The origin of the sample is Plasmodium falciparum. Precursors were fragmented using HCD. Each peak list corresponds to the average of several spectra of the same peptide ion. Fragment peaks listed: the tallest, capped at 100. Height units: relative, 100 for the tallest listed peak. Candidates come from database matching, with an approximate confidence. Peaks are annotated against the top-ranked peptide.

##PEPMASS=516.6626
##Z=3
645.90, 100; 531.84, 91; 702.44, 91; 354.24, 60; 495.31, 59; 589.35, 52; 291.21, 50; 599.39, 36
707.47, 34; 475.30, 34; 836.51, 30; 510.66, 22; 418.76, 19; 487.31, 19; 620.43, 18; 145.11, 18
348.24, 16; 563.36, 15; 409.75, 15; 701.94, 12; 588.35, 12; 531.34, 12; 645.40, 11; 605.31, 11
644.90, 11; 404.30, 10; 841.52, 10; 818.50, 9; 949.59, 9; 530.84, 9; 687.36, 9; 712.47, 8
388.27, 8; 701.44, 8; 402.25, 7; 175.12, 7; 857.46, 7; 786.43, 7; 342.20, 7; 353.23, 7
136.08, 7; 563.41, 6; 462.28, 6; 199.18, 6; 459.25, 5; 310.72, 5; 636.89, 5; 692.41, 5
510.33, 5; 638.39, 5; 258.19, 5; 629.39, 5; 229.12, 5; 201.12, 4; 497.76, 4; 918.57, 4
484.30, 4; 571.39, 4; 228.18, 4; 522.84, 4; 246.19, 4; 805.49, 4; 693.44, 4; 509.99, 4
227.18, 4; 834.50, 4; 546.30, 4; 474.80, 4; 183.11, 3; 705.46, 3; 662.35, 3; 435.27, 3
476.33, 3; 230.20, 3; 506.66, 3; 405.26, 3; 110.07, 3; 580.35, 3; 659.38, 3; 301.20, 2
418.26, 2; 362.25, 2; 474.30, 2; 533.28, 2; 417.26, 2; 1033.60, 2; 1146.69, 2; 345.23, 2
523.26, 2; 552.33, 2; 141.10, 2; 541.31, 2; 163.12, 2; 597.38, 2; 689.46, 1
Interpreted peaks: 291.21 y1 +K[iTRAQ4plex]; 563.41 y2 +K[iTRAQ4plex]; 620.43 y3 +G; 310.72 y3^2; 707.47 y4 +S; 354.24 y4^2; 836.51 y5 +E; 418.76 y5^2; 949.59 y6 +I; 475.30 y6^2; 531.84 y7^2 +L; 589.35 y8^2 +D; 645.90 y9^2 +L; 258.19 b1 +[iTRAQ4plex]-I; 599.39 b4 +LDL; 712.47 b5 +I; 841.52 b6 +E; 629.39 b9^2 +SGK[iTRAQ4plex]; 689.46 y4-18; 345.23 y4-18^2; 818.50 y5-18; 409.75 y5-18^2; 522.84 y7-18^2; 580.35 y8-18^2; 636.89 y9-18^2; 230.20 a1; 571.39 a4; 510.66 p-18^3; 199.18 internal-LI-28; 201.12 internal-LD-28; 227.18 internal-LI; 229.12 internal-LD; 342.20 internal-LDL; 417.26 internal-SGK[iTRAQ4plex]; 546.30 internal-ESGK[iTRAQ4plex]; 145.11 whole tag
First choice: [iTRAQ4plex]-ILDLIESGK[iTRAQ4plex]K[iTRAQ4plex]
Reliability: near certain, 99%
Mods: an iTRAQ 4-plex tag on the N-terminus, an iTRAQ 4-plex tag on K9 and an iTRAQ 4-plex tag on K10
Formula: C62[13C]9H126N15[15N]3O19
Share of listed intensity explained: 59%
Backbone bonds with an ion: 9 of 9
Stretches of unproven order: none